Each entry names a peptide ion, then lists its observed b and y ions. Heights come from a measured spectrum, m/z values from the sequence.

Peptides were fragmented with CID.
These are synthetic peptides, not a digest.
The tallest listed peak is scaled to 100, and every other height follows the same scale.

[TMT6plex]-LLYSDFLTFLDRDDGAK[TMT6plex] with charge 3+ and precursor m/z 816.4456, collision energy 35
343.254, 11 <b1>
376.276, 11 <y1>
445.748, 40 <y6 2+>
447.313, 3 <y2>
456.338, 12 <b2>
503.262, 3 <y7 2+>
504.334, 61 <y3>
559.804, 1 <y8 2+>
619.402, 24 <b3>
633.338, 4 <y9 2+>
683.862, 4 <y10 2+>
706.434, 3 <b4>
734.388, 9 <y5>
740.404, 3 <y11 2+>
821.461, 19 <b5>
857.474, 6 <b12 2+>
871.452, 2 <y13 2+>
890.489, 4 <y6>
914.988, 35 <b13 2+>
968.529, 6 <b6>
972.501, 100 <b14 2+>
996.499, 24 <y15 2+>
1001.012, 3 <b15 2+>
1005.516, 1 <y7>
1036.531, 5 <b16 2+>
1053.041, 30 <y16 2+>
1081.613, 6 <b7>
1118.600, 1 <y8>
1182.661, 4 <b8>
1329.729, 2 <b9>
1442.813, 1 <b10>
1557.840, 10 <b11>

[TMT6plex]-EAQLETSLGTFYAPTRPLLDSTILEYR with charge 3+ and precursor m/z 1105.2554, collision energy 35
338.182, 11 <y2>
359.213, 6 <b1>
430.250, 5 <b2>
467.225, 1 <y3>
555.295, 1 <y9 2+>
558.308, 14 <b3>
580.309, 2 <y4>
671.393, 9 <b4>
738.414, 1 <y12 2+>
794.441, 2 <y6>
800.435, 15 <b5>
837.465, 7 <y14 2+>
872.983, 3 <y15 2+>
881.473, 63 <y7>
901.483, 9 <b6>
954.515, 4 <y16 2+>
988.515, 9 <b7>
996.500, 6 <y8>
998.023, 8 <b16 2+>
1028.049, 5 <y17 2+>
1046.549, 3 <b17 2+>
1078.573, 11 <y18 2+>
1109.584, 2 <y9>
1158.620, 4 <b9>
1159.633, 5 <b19 2+>
1163.626, 2 <y20 2+>
1207.142, 9 <y21 2+>
1217.147, 100 <b20 2+>
1257.666, 25 <y22 2+>
1259.668, 6 <b10>
1260.663, 5 <b21 2+>
1319.721, 14 <y11>
1322.187, 12 <y23 2+>
1367.729, 11 <b23 2+>
1378.729, 18 <y24 2+>
1406.736, 3 <b11>
1424.271, 5 <b24 2+>
1442.758, 14 <y25 2+>
1475.822, 3 <y12>
1478.277, 26 <y26 2+>
1488.792, 47 <b25 2+>
1569.800, 13 <b12>
1640.837, 10 <b13>

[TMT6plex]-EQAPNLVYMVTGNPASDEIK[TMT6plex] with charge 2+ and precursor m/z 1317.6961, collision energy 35
376.276, 8 <y1>
487.271, 27 <b2>
489.360, 14 <y2>
558.308, 46 <b3>
618.402, 45 <y3>
655.361, 3 <b4>
733.429, 11 <y4>
769.404, 22 <b5>
820.461, 16 <y5>
882.488, 50 <b6>
891.498, 5 <y6>
981.557, 75 <b7>
988.551, 100 <y7>
990.519, 13 <y16 2+>
1039.046, 3 <y17 2+>
1074.564, 2 <y18 2+>
1102.594, 16 <y8>
1144.620, 46 <b8>
1159.616, 46 <y9>
1260.663, 74 <y10>
1275.661, 37 <b9>
1359.732, 31 <y11>
1374.729, 40 <b10>
1475.777, 19 <b11>
1490.772, 32 <y12>
1532.798, 7 <b12>
1646.841, 44 <b13>
1653.836, 58 <y13>
1743.894, 1 <b14>
1752.904, 14 <y14>
1814.931, 3 <b15>
1865.988, 4 <y15>
1901.963, 3 <b16>
1980.031, 2 <y16>

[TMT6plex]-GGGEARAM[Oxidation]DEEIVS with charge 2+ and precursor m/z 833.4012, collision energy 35
530.277, 21 <b4>
545.761, 43 <b9 2+>
610.282, 14 <b10 2+>
674.804, 57 <b11 2+>
731.346, 100 <b12 2+>
757.415, 7 <b6>
780.880, 93 <b13 2+>
1136.525, 7 <y10>

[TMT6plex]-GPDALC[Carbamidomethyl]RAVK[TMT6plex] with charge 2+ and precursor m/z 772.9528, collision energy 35
287.192, 5 <b1>
376.276, 20 <y1>
384.244, 1 <b2>
431.760, 1 <y5 2+>
475.344, 8 <y2>
499.271, 78 <b3>
500.266, 15 <b7 2+>
523.821, 100 <y7 2+>
535.784, 7 <b8 2+>
546.381, 11 <y3>
570.308, 7 <b4>
581.334, 2 <y8 2+>
585.319, 8 <b9 2+>
629.861, 5 <y9 2+>
683.393, 8 <b5>
702.482, 5 <y4>
843.423, 3 <b6>
862.513, 5 <y5>
975.597, 4 <y6>
999.524, 5 <b7>
1046.634, 85 <y7>
1070.561, 3 <b8>
1169.630, 16 <b9>
1258.714, 7 <y9>

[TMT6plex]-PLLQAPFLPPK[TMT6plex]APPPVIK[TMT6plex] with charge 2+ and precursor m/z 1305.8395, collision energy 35
376.276, 3 <y1>
440.307, 4 <b2>
489.360, 3 <y2>
553.391, 5 <b3>
681.450, 17 <b4>
685.481, 6 <y4>
702.971, 1 <y9 2+>
751.497, 12 <y10 2+>
752.487, 29 <b5>
782.534, 8 <y5>
808.039, 1 <y11 2+>
831.031, 2 <b11 2+>
849.540, 1 <b6>
866.550, 5 <b12 2+>
879.586, 63 <y6>
881.573, 1 <y12 2+>
915.076, 2 <b13 2+>
930.100, 10 <y13 2+>
950.624, 7 <y7>
965.618, 2 <y14 2+>
996.608, 14 <b7>
1012.129, 1 <b15 2+>
1061.663, 2 <b16 2+>
1086.190, 1 <y16 2+>
1109.692, 80 <b8>
1118.205, 10 <b17 2+>
1142.732, 2 <y17 2+>
1206.745, 2 <b9>
1307.881, 5 <y8>
1404.934, 3 <y9>
1501.987, 100 <y10>
1615.071, 4 <y11>
1661.055, 5 <b11>
1732.093, 60 <b12>
1762.140, 1 <y12>
1859.192, 27 <y13>
1930.229, 4 <y14>

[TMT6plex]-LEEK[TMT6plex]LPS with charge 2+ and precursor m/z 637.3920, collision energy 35
203.103, 2 <y2>
343.254, 7 <b1>
466.269, 7 <y6 2+>
472.297, 16 <b2>
479.802, 53 <b4 2+>
536.344, 100 <b5 2+>
584.871, 14 <b6 2+>
601.339, 14 <b3>
673.445, 11 <y4>
802.487, 13 <y5>
931.530, 14 <y6>
958.597, 4 <b4>
1071.681, 5 <b5>

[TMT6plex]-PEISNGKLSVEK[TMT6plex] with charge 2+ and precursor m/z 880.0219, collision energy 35
376.276, 58 <y1>
534.816, 1 <b8 2+>
552.335, 1 <y8 2+>
578.332, 2 <b9 2+>
604.387, 1 <y3>
627.866, 7 <b10 2+>
656.382, 21 <b4>
691.419, 100 <y4>
692.388, 24 <b11 2+>
716.914, 3 <y11 2+>
804.503, 46 <y5>
827.446, 13 <b6>
932.598, 1 <y6>
955.541, 78 <b7>
1068.625, 77 <b8>
1103.662, 17 <y8>
1155.657, 1 <b9>
1383.768, 12 <b11>
1432.821, 2 <y11>

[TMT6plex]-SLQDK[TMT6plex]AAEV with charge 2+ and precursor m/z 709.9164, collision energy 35
317.202, 5 <b1>
430.286, 5 <b2>
515.818, 11 <b5 2+>
551.819, 29 <y8 2+>
558.345, 6 <b3>
586.856, 38 <b7 2+>
651.377, 100 <b8 2+>
673.372, 58 <b4>
746.461, 45 <y5>
861.488, 7 <y6>
989.547, 5 <y7>
1102.631, 6 <y8>
1172.704, 1 <b7>

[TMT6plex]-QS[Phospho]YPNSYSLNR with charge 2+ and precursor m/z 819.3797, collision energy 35
289.162, 1 <y2>
358.229, 28 <b1>
402.246, 4 <y3>
427.212, 88 <y7 2+>
475.738, 1 <y8 2+>
489.278, 15 <y4>
525.227, 10 <b2>
652.341, 8 <y5>
688.290, 6 <b3>
739.373, 9 <y6>
785.343, 2 <b4>
853.416, 2 <y7>
899.386, 4 <b5>
950.469, 100 <y8>
986.418, 2 <b6>
1113.532, 100 <y9>
1149.482, 4 <b7>
1236.514, 1 <b8>
1280.531, 5 <y10>
1349.598, 2 <b9>
1463.641, 7 <b10>

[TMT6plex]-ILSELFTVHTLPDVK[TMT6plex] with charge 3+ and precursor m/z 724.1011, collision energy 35
343.254, 2 <b1>
344.216, 2 <y4 2+>
376.276, 5 <y1>
456.338, 1 <b2>
475.344, 22 <y2>
590.371, 3 <y3>
619.869, 1 <y9 2+>
635.374, 17 <b9 2+>
672.413, 10 <b4>
687.424, 100 <y4>
742.440, 12 <b11 2+>
749.945, 2 <y11 2+>
785.497, 6 <b5>
790.966, 1 <b12 2+>
800.508, 18 <y5>
848.480, 11 <b13 2+>
898.014, 3 <b14 2+>
901.556, 18 <y6>
932.565, 5 <b6>
1033.613, 7 <b7>
1038.615, 5 <y7>
1132.682, 7 <b8>

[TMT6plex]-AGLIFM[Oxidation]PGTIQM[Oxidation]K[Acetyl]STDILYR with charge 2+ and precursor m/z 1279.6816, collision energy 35
358.229, 4 <b2>
451.266, 9 <y3>
471.313, 46 <b3>
564.350, 54 <y4>
584.397, 74 <b4>
679.377, 10 <y5>
713.374, 2 <y11 2+>
731.465, 100 <b5>
763.898, 3 <y12 2+>
780.425, 8 <y6>
792.409, 1 <y13 2+>
840.935, 11 <y14 2+>
846.457, 3 <b13 2+>
867.457, 19 <y7>
878.501, 72 <b6>
889.973, 1 <b14 2+>
914.453, 3 <y15 2+>
940.497, 2 <b15 2+>
975.553, 3 <b7>
987.987, 4 <y16 2+>
998.010, 3 <b16 2+>
1032.575, 6 <b8>
1037.563, 22 <y8>
1044.529, 5 <y17 2+>
1054.552, 6 <b17 2+>
1101.071, 3 <y18 2+>
1111.094, 3 <b18 2+>
1129.582, 8 <y19 2+>
1133.623, 11 <b9>
1184.598, 11 <y9>
1192.626, 4 <b19 2+>
1246.707, 26 <b10>
1312.657, 13 <y10>
1374.765, 10 <b11>
1425.741, 12 <y11>
1521.801, 5 <b12>
1526.788, 5 <y12>
1583.810, 10 <y13>
1680.863, 92 <y14>
1691.906, 4 <b13>
1778.938, 1 <b14>
1827.898, 10 <y15>
1879.986, 2 <b15>
1974.966, 13 <y16>
1995.013, 10 <b16>

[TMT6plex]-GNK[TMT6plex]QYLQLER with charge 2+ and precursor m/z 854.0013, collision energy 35
287.192, 1 <b1>
304.162, 5 <y2>
401.235, 3 <b2>
417.246, 3 <y3>
475.259, 3 <y7 2+>
525.311, 9 <b5 2+>
545.304, 14 <y4>
581.853, 20 <b6 2+>
645.882, 66 <b7 2+>
653.888, 6 <y8 2+>
658.388, 12 <y5>
702.424, 46 <b8 2+>
710.909, 19 <y9 2+>
758.492, 18 <b3>
766.945, 82 <b9 2+>
821.452, 100 <y6>
886.551, 21 <b4>
949.510, 10 <y7>
1049.614, 17 <b5>
1162.698, 29 <b6>
1290.757, 16 <b7>
1306.768, 2 <y8>
1403.841, 18 <b8>
1420.811, 6 <y9>
1532.884, 80 <b9>

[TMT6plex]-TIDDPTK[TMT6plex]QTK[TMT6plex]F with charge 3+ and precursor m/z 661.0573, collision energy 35
331.218, 3 <b1>
444.302, 3 <b2>
523.344, 3 <y2>
555.358, 5 <y5 2+>
559.329, 27 <b3>
605.882, 13 <y6 2+>
615.361, 4 <b7 2+>
624.392, 4 <y3>
654.408, 96 <y7 2+>
674.356, 100 <b4>
679.390, 2 <b8 2+>
711.922, 31 <y8 2+>
729.914, 1 <b9 2+>
752.450, 3 <y4>
769.435, 3 <y9 2+>
825.977, 6 <y10 2+>